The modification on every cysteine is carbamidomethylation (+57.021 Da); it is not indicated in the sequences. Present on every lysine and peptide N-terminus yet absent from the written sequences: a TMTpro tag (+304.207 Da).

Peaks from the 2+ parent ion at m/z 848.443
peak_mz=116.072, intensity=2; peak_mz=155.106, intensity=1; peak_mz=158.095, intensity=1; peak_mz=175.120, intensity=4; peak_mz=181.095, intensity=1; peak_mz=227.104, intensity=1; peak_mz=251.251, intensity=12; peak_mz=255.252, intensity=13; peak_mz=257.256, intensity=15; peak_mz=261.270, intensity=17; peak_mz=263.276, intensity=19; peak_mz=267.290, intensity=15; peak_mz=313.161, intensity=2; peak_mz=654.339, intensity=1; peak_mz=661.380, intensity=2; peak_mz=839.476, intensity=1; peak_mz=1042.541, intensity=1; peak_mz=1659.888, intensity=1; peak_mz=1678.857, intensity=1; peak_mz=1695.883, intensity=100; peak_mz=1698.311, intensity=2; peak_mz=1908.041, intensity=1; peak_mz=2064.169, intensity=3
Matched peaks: 158.095: y_1-NH3 | 175.120: y_1 | 654.339: b_3 | 1042.541: y_9 | 1695.883: precursor
Call: DFSPTLIEDQAR
How sure: 60%
Runners-up: something unlisted [40%]
Measured neutral mass: 1694.871 Da

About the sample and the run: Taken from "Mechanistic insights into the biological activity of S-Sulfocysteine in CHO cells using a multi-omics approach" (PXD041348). Taxon: Cricetulus griseus. Sample conditions: run type: fraction series; strain: CHO-K1 GS; material: cells; extract: tryptic peptides, high pH reversed-phase fraction; fraction: fraction 2. The digest was prepared with trypsin. Which instrument? timsTOF Pro.